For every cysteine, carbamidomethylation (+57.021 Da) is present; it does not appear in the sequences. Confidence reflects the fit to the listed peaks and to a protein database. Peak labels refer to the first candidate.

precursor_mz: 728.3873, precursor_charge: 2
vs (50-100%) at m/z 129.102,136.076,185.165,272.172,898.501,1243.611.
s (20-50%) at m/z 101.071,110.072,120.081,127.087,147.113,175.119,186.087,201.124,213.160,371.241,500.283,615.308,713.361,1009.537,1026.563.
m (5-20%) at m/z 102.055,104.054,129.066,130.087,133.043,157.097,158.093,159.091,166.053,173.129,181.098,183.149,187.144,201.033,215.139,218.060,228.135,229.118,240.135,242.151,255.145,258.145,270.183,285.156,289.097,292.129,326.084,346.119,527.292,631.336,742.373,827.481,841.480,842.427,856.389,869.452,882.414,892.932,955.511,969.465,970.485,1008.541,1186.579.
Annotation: [(129.102, "int. VG-CO"), (898.501, "y8"), (1243.611, "y11"), (185.165, "a2"), (272.172, "y2"), (500.283, "y4"), (615.308, "y5"), (1026.563, "y9"), (213.160, "b2"), (175.119, "y1"), (101.071, "imm(Q)"), (186.087, "int. QG"), (1009.537, "y9-NH3"), (201.124, "int. LD-CO"), (371.241, "y3"), (133.043, "imm(C(cam))"), (218.060, "int. GC"), (841.480, "y7"), (1186.579, "y10"), (255.145, "y2-NH3"), (346.119, "int. GCQ"), (102.055, "imm(E)"), (270.183, "b3"), (157.097, "int. VG"), (289.097, "int. CQ"), (229.118, "int. LD"), (158.093, "y1-NH3"), (1008.541, "y9-H2O")]
Ranking:
- LVGCQGLLDEVPR (confidence 0.99)
Modified residues: only the fixed ones | Monoisotopic mass: 1454.7551 Da | Precursor error: +3.4 ppm | Source protein: protein kinase C (DPMN_157110, A0A9D4EHH7) | Position in protein: 319-331 | Precursor neutral mass: 1454.760 Da | Residues the ladder does not order: L1-V2

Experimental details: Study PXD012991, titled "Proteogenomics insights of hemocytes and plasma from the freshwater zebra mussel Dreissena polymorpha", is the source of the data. Origin (species): Dreissena polymorpha. The digest was prepared with trypsin. The experiment used Q Exactive as its mass spectrometer.